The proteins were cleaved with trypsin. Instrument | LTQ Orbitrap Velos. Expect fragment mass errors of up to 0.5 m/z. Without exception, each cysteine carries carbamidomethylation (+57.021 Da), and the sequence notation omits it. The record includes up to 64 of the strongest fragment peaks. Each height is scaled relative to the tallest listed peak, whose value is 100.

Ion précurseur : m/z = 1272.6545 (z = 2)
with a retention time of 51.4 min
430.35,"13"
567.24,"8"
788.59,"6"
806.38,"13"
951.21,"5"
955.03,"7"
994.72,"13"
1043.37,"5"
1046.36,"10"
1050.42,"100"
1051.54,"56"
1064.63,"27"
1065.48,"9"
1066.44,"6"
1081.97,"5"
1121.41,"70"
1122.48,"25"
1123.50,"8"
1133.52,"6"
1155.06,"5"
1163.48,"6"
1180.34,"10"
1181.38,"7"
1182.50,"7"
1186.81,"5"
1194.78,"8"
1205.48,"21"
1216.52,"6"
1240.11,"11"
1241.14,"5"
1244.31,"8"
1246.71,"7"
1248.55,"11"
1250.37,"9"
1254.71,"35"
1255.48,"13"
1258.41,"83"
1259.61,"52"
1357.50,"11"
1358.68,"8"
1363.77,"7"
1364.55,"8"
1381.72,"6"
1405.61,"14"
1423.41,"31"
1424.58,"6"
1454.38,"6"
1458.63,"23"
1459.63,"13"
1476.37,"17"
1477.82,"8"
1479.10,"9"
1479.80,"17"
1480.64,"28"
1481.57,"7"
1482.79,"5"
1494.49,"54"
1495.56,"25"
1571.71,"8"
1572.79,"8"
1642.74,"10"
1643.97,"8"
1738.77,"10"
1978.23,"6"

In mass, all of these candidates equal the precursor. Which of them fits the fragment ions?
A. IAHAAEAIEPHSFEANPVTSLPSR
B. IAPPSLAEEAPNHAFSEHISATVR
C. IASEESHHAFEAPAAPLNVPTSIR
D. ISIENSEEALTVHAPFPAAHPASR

ISIENSEEALTVHAPFPAAHPASR (D). Matching b and y ions: 2 for A, 3 for B, 3 for C and 17 for D.

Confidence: high, 99%
Assigned peaks: 430.35 = y4, 567.24 = y5, 806.38 = y8, 951.21 = y18(2+), 994.72 = y19(2+), 1050.42 = y10, 1051.54 = y10 iso1, 1121.41 = y11, 1122.48 = y11 iso1, 1163.48 = y22-H2O(2+), 1258.41 = y12, 1259.61 = y12 iso1, 1357.50 = y13, 1358.68 = y13 iso1, 1405.61 = b13-H2O, 1423.41 = b13, 1424.58 = b13 iso1, 1458.63 = y14, 1459.63 = y14 iso1, 1494.49 = b14, 1495.56 = b14 iso1, 1571.71 = y15, 1572.79 = y15 iso1, 1642.74 = y16, 1738.77 = b16